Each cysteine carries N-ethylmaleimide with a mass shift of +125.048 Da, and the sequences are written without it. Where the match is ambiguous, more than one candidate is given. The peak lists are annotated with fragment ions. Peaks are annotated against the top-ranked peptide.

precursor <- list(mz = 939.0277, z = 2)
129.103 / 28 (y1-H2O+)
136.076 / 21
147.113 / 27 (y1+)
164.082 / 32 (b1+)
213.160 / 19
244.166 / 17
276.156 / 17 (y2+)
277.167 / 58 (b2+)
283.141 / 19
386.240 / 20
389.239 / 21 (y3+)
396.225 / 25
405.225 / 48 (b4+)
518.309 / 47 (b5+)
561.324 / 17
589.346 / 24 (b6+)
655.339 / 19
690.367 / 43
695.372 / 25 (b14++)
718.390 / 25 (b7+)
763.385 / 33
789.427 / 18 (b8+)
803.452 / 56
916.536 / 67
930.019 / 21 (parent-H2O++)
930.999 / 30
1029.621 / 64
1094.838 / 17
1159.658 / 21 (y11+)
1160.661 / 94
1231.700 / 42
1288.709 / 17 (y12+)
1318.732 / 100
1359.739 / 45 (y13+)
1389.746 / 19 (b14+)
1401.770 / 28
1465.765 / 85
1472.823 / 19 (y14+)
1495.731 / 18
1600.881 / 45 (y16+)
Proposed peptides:
#1 [+26.0157]-HLGAIAEASGTLLEVLEK, favoured
Observed mass: 1876.041 Da

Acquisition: Taxonomy: Drosophila melanogaster. Digestion of the proteins employed trypsin. MS instrument: Q Exactive Plus | fragmentation: HCD.